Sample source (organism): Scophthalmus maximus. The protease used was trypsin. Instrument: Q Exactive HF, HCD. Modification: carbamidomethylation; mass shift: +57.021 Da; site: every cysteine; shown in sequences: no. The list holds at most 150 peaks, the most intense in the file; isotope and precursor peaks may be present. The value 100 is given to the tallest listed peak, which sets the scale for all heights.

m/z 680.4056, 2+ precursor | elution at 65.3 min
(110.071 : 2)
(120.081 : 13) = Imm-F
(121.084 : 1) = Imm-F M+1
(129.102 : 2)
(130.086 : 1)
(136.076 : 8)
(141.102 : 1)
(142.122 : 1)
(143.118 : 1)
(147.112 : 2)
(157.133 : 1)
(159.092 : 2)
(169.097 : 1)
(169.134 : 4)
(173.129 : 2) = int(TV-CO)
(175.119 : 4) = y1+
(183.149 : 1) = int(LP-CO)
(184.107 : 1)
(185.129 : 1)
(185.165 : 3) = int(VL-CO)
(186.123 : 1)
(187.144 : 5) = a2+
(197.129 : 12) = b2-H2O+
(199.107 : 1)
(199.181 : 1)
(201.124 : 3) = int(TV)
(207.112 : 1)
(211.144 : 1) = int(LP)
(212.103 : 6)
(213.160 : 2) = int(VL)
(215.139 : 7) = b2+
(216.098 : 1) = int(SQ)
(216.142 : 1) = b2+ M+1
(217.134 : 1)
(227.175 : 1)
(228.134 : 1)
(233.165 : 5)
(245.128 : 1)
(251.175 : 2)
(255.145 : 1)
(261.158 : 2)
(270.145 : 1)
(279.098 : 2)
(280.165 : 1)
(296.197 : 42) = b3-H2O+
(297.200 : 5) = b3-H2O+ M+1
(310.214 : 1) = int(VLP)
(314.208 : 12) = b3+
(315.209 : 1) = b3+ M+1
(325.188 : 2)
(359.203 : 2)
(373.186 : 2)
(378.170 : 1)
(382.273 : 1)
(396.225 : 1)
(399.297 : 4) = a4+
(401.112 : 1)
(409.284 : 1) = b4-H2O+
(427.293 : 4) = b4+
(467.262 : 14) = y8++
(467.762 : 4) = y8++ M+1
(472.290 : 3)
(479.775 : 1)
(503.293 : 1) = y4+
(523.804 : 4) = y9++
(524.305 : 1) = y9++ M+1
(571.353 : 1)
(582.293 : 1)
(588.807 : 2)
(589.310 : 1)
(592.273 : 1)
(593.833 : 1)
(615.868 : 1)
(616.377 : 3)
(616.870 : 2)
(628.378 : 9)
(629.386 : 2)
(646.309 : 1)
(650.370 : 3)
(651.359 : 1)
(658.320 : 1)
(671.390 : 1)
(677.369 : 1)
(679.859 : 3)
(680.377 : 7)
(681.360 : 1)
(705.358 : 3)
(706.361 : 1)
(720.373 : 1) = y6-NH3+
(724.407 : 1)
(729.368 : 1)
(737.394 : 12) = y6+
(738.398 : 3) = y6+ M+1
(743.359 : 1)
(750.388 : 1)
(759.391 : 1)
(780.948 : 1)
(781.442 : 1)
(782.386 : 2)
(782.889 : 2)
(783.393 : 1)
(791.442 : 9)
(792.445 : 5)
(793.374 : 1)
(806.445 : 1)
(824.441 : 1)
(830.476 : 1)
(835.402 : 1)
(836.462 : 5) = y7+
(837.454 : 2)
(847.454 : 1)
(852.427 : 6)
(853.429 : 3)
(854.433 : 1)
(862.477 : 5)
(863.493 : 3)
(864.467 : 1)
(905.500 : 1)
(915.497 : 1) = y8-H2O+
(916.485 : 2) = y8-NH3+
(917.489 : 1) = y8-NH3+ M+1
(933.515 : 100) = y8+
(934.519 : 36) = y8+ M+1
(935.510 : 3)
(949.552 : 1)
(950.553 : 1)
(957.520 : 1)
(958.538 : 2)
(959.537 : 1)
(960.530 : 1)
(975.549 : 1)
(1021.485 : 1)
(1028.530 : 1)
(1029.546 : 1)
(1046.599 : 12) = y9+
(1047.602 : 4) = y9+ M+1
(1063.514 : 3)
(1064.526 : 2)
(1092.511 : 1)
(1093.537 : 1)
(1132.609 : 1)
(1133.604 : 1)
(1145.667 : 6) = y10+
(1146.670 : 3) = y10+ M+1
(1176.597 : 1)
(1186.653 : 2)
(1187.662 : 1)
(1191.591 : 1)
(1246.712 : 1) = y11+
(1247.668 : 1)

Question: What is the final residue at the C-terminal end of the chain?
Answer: Residue: arginine (R).

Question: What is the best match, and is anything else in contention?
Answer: LTVLPVSFSQLR
Confidence: 0.99

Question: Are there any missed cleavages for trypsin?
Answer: Missed cleavages: none.

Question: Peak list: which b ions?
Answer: b2, b3 and b4.